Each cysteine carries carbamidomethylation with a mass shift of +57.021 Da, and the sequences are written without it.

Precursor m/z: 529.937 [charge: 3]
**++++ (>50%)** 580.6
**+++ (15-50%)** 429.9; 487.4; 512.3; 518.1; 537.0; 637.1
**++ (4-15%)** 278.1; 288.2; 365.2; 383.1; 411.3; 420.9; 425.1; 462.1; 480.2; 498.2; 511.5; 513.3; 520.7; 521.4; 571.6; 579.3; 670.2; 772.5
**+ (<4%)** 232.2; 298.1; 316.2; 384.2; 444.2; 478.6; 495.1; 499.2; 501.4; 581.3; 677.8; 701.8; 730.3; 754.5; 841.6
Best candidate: EGEISVDPTGKKN[+0.9840]GR (probable)
Modifications: deamidation on N13
Molecular formula: C65H110N20O26
Intensity explained: 58%
Protein match: Uncharacterized protein YlxR (ylxR, P32728)
Protein's organism: Bacillus subtilis
Residues whose order the peaks leave open: E1-E3, P8-N13, G14-R15
Identified fragments:
* 232.2 = y2
* 288.2 = a3
* 298.1 = b3-H2O
* 316.2 = b3
* 429.9 = y8^2
* 487.4 = y9^2
* 498.2 = b5-H2O
* 537.0 = y10^2
* 580.6 = y11^2
* 637.1 = y12^2
* 730.3 = b7

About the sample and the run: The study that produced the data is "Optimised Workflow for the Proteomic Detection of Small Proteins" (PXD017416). The sample was sourced from Bacillus subtilis subsp. subtilis str. 168. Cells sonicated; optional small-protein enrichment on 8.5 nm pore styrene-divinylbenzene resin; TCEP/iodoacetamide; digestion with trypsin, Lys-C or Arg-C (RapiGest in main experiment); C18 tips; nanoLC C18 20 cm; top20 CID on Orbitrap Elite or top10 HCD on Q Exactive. Experimental condition: strain: 168 trp+; material: cells (intracellular proteins); extract: Arg-C digest; method: LTQ Orbitrap Elite, CID. The peptides come from proteins digested with trypsin. Fragmentation = CID. Expect fragment mass errors of up to 0.5 m/z.